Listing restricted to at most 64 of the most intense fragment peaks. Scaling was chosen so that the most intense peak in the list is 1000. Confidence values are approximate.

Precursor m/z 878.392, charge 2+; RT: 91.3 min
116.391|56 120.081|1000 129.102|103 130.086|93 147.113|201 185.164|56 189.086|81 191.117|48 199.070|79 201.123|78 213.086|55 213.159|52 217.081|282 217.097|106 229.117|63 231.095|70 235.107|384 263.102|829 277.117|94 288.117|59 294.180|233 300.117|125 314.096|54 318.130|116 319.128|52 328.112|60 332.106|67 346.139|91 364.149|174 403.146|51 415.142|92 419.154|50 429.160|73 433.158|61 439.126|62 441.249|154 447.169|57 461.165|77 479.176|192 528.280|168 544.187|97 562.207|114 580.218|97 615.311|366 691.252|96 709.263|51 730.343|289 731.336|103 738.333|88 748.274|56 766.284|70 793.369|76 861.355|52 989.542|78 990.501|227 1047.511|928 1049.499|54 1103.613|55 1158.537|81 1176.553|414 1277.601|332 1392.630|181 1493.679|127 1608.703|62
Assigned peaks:
  147.113 y1
  294.180 y2
  441.249 y3
  528.280 y4
  615.311 y5
  730.343 y6
  1047.511 y9
  1176.553 y10
  1277.601 y11
  1392.630 y12
  1493.679 y13
  1608.703 y14
  263.102 b2
  364.149 b3
  479.176 b4
  580.218 b5
  709.263 b6
  766.284 b7
  129.102 y1-H2O
  130.086 y1-NH3
  1158.537 y10-H2O
  738.333 y13-H2O++
  346.139 b3-H2O
  461.165 b4-H2O
  562.207 b5-H2O
  691.252 b6-H2O
  748.274 b7-H2O
  861.355 b8-H2O
  235.107 a2
  189.086 internal DT-CO
  199.070 internal DT-H2O
  213.086 internal TE-H2O
  217.081 internal DT
  231.095 internal TE
  288.117 internal TEG
  300.117 internal TDT-H2O
  314.096 internal DTD-H2O
  318.130 internal TDT
  332.106 internal DTD
  403.146 internal DTEG
  433.158 internal DTDT
  447.169 internal TDTE
  120.081 imm(F)
Peptide: FDTDTEGIFDSSFFK
Conf.: 0.99
PTMs: none
Formula: C81H110N16O28
Intensity explained: 83%
Backbone bonds with an ion: 13 of 14
Neutral mass: 1754.769 Da
Stretches of unproven order: I8-F9

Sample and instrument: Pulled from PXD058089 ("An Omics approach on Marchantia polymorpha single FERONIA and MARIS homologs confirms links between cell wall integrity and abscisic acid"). Species: Marchantia polymorpha. Recorded for this sample: run type: fraction series; material: thallus with rhizoids; pooled conditions: Tak-1, Tak-2, Mpfer-1, Mpmri-1; extract: strong cation exchange fractionation; fraction: SCX fraction 6. Proteins were cut into peptides with trypsin. Spectra from Q Exactive Plus, fragmentation method HCD.